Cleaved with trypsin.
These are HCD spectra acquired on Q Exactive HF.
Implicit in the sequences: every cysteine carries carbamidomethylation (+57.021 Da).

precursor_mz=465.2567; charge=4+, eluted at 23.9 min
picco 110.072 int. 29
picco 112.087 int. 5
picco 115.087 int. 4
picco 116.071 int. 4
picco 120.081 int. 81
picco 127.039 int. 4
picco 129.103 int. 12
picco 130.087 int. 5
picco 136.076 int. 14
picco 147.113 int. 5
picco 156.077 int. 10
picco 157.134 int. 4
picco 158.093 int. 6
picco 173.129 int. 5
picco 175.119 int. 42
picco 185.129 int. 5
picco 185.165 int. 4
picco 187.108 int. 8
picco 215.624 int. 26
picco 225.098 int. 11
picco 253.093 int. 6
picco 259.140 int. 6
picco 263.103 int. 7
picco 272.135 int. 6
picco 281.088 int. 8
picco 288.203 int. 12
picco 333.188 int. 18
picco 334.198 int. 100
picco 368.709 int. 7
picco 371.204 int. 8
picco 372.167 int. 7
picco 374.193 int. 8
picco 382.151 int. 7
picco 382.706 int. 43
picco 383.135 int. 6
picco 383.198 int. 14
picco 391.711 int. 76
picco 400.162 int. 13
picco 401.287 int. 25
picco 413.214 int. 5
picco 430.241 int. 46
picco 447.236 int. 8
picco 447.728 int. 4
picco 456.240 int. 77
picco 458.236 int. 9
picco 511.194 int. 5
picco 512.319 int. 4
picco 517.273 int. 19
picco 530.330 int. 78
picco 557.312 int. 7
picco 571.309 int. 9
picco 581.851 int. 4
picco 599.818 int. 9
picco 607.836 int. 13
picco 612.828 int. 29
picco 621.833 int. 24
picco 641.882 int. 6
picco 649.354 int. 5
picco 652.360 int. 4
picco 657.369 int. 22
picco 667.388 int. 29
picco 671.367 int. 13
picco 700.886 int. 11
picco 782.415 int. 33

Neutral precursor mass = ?
Taking the proton mass 1.00728 off the m/z and then multiplying by 4 gives 1856.998 Da.

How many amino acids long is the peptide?
17 residues.

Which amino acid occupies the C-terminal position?
Residue: arginine (R).

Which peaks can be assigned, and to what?
mz,ion
175.119,y1 +R
333.188,y3 +GT
430.241,y4 +P
215.624,y4²⁺
517.273,y5 +S
259.140,y5²⁺
652.360,y12²⁺
700.886,y13²⁺ +P
272.135,b2 +RD
371.204,b3 +V
458.236,b4 +S
571.309,b10²⁺
621.833,b11²⁺ +T
671.367,b12²⁺ +V
158.093,y1-NH3
413.214,y4-NH3
612.828,b11-H2O²⁺
112.087,imm(R-NH3)
136.076,imm(Y)

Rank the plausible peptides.
RDVSPGYRPITVSPGTR (confident, 99%)